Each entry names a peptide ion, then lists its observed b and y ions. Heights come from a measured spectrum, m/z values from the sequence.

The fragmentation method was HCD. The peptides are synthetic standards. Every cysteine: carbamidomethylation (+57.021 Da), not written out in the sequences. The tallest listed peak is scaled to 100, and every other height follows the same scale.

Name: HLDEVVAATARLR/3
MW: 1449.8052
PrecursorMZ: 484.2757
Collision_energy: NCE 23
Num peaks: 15
175.119 6 y1
251.150 51 b2
366.177 3 b3
379.735 2 y7(2+)
382.701 3 b7(2+)
429.269 3 y8(2+)
478.804 6 y9(2+)
495.220 3 b4
543.325 14 y10(2+)
582.312 1 b11(2+)
594.288 3 b5
600.838 100 y11(2+)
638.854 3 b12(2+)
657.380 57 y12(2+)
693.357 2 b6

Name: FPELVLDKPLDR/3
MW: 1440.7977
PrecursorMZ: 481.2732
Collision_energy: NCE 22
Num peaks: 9
245.128 11 b2
250.645 11 y4(2+)
314.692 6 y5(2+)
478.282 11 y8(2+)
500.283 28 y4
534.824 11 y9(2+)
599.346 61 y10(2+)
647.872 100 y11(2+)
814.435 6 b7

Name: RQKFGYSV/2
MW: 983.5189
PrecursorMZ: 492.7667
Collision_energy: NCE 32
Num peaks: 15
118.086 23 y1
205.118 100 y2
280.669 3 b4(2+)
285.167 16 b2
309.180 6 b5(2+)
390.711 28 b6(2+)
413.262 28 b3
434.227 44 b7(2+)
560.330 27 b4
572.271 1 y5
617.352 39 b5
700.366 3 y6
780.415 54 b6
828.425 2 y7
867.447 10 b7

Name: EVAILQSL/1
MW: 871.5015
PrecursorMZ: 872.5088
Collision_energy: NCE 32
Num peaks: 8
132.102 7 y1
229.118 20 b2
300.155 100 b3
347.193 9 y3
413.239 58 b4
460.277 7 y4
526.324 15 b5
741.414 5 b7

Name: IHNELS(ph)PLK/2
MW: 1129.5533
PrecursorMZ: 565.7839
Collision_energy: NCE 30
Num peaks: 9
147.113 58 y1
251.150 98 b2
260.197 7 y2
357.250 43 y3
365.193 10 b3
494.236 14 b4
509.242 100 y8(2+)
524.248 9 y4
880.418 75 y7

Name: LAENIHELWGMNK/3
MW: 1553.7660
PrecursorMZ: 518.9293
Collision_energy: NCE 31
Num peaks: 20
131.081 3 y2(2+)
147.113 16 y1
185.128 32 b2
261.156 26 y2
392.196 6 y3
404.203 1 b7(2+)
428.214 4 b4
449.218 28 y4
507.745 32 y8(2+)
564.287 8 y9(2+)
621.308 18 y10(2+)
635.297 24 y5
678.357 4 b6
685.830 49 y11(2+)
721.348 100 y12(2+)
748.381 19 y6
807.400 13 b7
877.424 27 y7
1014.483 34 y8
1127.567 4 y9

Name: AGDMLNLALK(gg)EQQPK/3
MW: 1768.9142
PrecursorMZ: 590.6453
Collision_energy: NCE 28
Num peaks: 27
129.066 51 b2
147.113 19 y1
244.093 89 b3
244.166 79 y2
372.224 15 y3
375.133 12 b4
436.235 34 y6(2+)
488.217 10 b5
492.777 46 y7(2+)
500.283 27 y4
528.296 22 y8(2+)
584.838 23 y9(2+)
602.260 12 b6
629.325 92 y5
641.859 50 y10(2+)
698.401 70 y11(2+)
715.344 19 b7
763.922 40 y12(2+)
786.381 18 b8
812.412 17 b14(2+)
821.435 46 y13(2+)
849.946 81 y14(2+)
871.463 96 y6
984.547 87 y7
1055.584 100 y8
1168.668 27 y9
1282.711 15 y10

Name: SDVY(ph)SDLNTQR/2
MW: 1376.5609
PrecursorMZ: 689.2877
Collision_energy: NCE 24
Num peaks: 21
175.119 14 y1
203.066 14 b2
302.135 31 b3
303.178 9 y2
404.225 20 y3
518.268 35 y4
538.724 4 y8(2+)
545.164 36 b4
588.258 100 y9(2+)
631.352 19 y5
632.196 5 b5
645.772 7 y10(2+)
746.379 24 y6
747.223 11 b6
833.411 78 y7
860.307 12 b7
974.350 6 b8
1075.398 4 b9
1076.441 95 y8
1175.509 9 y9
1203.457 4 b10

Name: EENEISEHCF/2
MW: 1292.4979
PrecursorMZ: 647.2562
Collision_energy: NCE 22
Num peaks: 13
166.086 6 y1
259.092 13 b2
326.117 5 y2
373.135 6 b3
463.176 11 y3
502.178 15 b4
518.214 8 y8(2+)
592.218 9 y4
615.262 6 b5
679.250 100 y5
792.334 42 y6
921.377 13 y7
1035.420 25 y8

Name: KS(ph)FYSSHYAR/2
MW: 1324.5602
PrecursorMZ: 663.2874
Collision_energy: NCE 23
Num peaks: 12
175.119 23 y1
246.156 15 y2
296.101 26 b2
409.219 16 y3
515.741 14 y8(2+)
546.278 13 y4
599.240 100 y9(2+)
633.310 18 y5
720.342 39 y6
883.406 36 y7
1030.474 76 y8
1197.472 27 y9